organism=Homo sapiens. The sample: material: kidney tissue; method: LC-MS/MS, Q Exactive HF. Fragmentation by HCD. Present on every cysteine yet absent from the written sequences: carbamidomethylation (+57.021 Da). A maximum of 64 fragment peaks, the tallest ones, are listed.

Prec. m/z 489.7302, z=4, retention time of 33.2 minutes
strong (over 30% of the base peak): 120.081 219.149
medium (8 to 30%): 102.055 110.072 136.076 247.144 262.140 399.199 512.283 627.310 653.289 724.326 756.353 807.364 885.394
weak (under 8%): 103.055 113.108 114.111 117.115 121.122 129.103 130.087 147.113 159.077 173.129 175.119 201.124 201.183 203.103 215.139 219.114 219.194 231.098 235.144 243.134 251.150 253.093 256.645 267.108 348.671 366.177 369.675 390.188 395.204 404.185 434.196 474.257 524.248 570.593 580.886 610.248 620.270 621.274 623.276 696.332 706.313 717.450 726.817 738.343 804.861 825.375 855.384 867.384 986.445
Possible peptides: {"FVTGVHEEATEEDIHDK": 0.99}
Mods: none; Formula: C84H126N22O32; Error: +0.4 ppm; Share of listed intensity explained: 72%; Bonds covered: 11 of 16; Taxon: Homo sapiens; Order not fixed by the main ion series: F1-V2, G4-V5, H6-A9
Fragment assignments:
102.055: imm. E
110.072: imm. H
120.081: imm. F
129.103: y1-H2O
130.087: y1-NH3
147.113: y1
159.077: internal TG
173.129: internal VT-CO
201.124: internal VT
203.103: internal TE-CO
219.149: a2
231.098: internal TE
247.144: b2
251.150: internal IH
253.093: internal HD
256.645: y4++
262.140: y2
267.108: internal HE
366.177: internal VHE
369.675: y6-H2O++
395.204: internal TGVH
399.199: y3
434.196: y7-H2O++
512.283: y4
570.593: y15+++
627.310: y5
726.817: y12++
738.343: y6-H2O
756.353: y6
804.861: y14++
855.384: y15++
867.384: y7-H2O
885.394: y7
986.445: y8